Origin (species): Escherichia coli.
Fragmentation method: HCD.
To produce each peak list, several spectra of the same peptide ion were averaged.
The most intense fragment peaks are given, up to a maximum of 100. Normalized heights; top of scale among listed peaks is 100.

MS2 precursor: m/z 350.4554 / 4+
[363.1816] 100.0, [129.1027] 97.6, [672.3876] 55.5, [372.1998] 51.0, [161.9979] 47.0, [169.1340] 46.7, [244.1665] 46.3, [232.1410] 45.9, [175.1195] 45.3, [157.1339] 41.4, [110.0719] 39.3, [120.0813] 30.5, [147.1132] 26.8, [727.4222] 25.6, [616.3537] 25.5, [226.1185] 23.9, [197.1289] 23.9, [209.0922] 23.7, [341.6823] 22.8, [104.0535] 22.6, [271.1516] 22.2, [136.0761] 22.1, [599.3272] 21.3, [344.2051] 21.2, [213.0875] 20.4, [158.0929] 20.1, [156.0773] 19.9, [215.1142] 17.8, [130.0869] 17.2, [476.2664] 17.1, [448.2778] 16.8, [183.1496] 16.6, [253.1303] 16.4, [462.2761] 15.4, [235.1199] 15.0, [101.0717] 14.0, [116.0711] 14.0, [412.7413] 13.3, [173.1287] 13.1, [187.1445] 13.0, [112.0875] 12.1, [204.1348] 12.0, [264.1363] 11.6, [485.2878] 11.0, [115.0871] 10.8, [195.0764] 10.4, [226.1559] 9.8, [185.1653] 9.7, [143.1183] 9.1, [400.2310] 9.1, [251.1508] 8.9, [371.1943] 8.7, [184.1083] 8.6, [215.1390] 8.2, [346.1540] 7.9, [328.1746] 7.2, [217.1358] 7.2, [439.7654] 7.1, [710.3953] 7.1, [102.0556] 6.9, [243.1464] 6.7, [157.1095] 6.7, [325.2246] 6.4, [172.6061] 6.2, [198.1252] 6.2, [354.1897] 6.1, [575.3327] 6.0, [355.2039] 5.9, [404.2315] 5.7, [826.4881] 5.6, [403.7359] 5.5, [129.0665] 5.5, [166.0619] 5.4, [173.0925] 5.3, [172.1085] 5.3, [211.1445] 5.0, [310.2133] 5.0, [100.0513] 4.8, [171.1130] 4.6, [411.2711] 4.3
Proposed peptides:
1) RNTLNKPVIMGR - confident
PTMs: none; Intensity explained: 39%; From protein: Dihydrofolate reductase (folA, P0ABQ4)
Annotation: [(175.1195, "y(1)"), (232.1410, "y(2)"), (363.1816, "y(3)"), (476.2664, "y(4)"), (575.3327, "y(5)"), (672.3876, "y(6)"), (271.1516, "b(2)"), (372.1998, "b(3)"), (485.2878, "b(4)"), (243.1464, "b(4)^2"), (599.3272, "b(5)"), (727.4222, "b(6)"), (412.7413, "b(7)^2"), (462.2761, "b(8)^2"), (157.1095, "y(1)-H2O"), (158.0929, "y(1)-NH3"), (215.1142, "y(2)-NH3"), (346.1540, "y(3)-NH3"), (354.1897, "b(3)-H2O"), (710.3953, "b(6)-NH3"), (403.7359, "b(7)-H2O^2"), (404.2315, "b(7)-NH3^2"), (344.2051, "a(3)"), (310.2133, "int. PVI"), (325.2246, "int. KPV"), (104.0535, "imm. M"), (112.0875, "imm. R-NH3")]